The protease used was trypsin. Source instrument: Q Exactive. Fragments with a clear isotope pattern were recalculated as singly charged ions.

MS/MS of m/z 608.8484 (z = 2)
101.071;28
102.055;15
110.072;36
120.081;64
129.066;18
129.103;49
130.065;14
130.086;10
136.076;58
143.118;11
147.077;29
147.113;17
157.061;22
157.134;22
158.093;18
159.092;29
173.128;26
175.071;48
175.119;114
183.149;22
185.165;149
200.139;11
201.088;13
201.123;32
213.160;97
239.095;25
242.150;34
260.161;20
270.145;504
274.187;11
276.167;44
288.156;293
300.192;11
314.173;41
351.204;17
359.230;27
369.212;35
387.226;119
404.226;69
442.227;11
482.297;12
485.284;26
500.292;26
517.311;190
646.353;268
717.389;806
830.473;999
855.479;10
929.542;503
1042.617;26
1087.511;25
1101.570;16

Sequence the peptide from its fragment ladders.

A precursor at m/z 608.8484 with charge 2+ means a neutral mass of 1215.682 Da.

y-ion series, C-terminus onward, starting at 19.018 (water plus a proton):
y1 175.119: +156.101 = R
y2 276.167: +101.048 = T
y3 404.226: +128.059 = Q
y4 517.311: +113.085 = L/I
y5 646.353: +129.042 = E
y6 717.389: +71.036 = A
y7 830.473: +113.084 = L/I
y8 929.542: +99.069 = V
y9 1042.617: +113.075 = L/I
From: last y ion; to: whole peptide (MH+); difference: 174.07 = a mass that would fit S + S

The b series is read from the N-terminus and starts from a proton (1.007):
b2 175.071: +174.064 = a mass that would fit S + S
b3 288.156: +113.085 = L/I
b4 387.226: +99.070 = V

From these steps alone: [174.064]LVLAELQTR. Each L may be isoleucine.

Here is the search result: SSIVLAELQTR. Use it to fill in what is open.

The gap of 174.064 is SS, calculated 174.064.
Peptide mass: 1215.682 Da (calculated).

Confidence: 99%
Peak labels: y1 = 175.119 | y2 = 276.167 | y3 = 404.226 | y4 = 517.311 | y5 = 646.353 | y6 = 717.389 | y7 = 830.473 | y8 = 929.542 | y9 = 1042.617 | b2 = 175.071 | b3 = 288.156 | b4 = 387.226 | y1-NH3 = 158.093 | b2-H2O = 157.061 | b3-H2O = 270.145 | b4-H2O = 369.212 | b5-H2O = 482.297 | a2 = 147.077 | a3 = 260.161 | a4 = 359.230 | int. SI-CO = 173.128 | int. IV-CO = 185.165 | int. AE = 201.088 | int. SI = 201.123 | int. IV = 213.160 | int. LQ = 242.150 | int. SIV = 300.192 | int. LAE = 314.173 | int. AELQ = 442.227 | Imm-Q = 101.071 | Imm-E = 102.055